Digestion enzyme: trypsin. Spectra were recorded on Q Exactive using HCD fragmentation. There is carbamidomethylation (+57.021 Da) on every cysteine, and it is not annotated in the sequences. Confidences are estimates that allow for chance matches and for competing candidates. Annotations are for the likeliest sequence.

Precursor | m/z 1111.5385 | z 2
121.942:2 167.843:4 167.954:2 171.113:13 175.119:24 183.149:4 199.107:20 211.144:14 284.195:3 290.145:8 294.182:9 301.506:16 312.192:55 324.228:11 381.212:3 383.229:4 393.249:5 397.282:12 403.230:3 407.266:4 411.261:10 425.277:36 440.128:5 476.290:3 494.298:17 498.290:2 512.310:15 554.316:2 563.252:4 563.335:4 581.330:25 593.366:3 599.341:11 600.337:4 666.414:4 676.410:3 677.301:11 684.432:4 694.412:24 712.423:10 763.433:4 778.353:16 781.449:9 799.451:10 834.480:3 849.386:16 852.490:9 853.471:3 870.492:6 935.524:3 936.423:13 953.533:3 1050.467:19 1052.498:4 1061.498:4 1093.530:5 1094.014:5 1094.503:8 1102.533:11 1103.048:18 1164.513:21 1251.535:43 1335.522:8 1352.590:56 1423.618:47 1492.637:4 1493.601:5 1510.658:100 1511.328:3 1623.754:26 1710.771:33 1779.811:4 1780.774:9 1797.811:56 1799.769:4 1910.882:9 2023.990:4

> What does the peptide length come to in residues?
A total of 21 residues.

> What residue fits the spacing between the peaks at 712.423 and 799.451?
Measured gap 87.028 versus residue mass 87.032: a match to serine (S).

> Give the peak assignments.
1510.658  y14
1352.590  y12
1797.811  y17
312.192  b3
1423.618  y13
1251.535  y11
425.277  b4
1710.771  y16
1623.754  y15
581.330  b6-H2O
694.412  b7-H2O
175.119  y1
1164.513  y10
199.107  b2
1050.467  y9
494.298  b5-H2O
778.353  y6
849.386  y7
512.310  b5
211.144  internal PL
936.423  y8
171.113  a2
397.282  a4
677.301  y5
599.341  b6
324.228  internal PLL
1102.533  precursor-H2O^2
712.423  b7
411.261  internal PLLS
799.451  b8
294.182  b3-H2O
852.490  b9-H2O
781.449  b8-H2O
1910.882  y18
1780.774  y17-NH3
290.145  y2
870.492  b9
2023.990  y19
563.252  y4
1779.811  y17-H2O
1492.637  y14-H2O
407.266  b4-H2O
1052.498  y20-NH3^2
183.149  internal PL-CO
684.432  a7
953.533  b10-H2O
403.230  y3
284.195  a3
498.290  internal PLLSS

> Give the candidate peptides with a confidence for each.
* TPLLSSLSATSNNSATNCIDR (prob. 99%)

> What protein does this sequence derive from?
Receptor protein-tyrosine kinase (EGFR, A0A8V0XNF4, Gallus gallus), residues 1066 to 1086.

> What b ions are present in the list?
b2, b3, b4, b5, b6, b7, b8 and b9.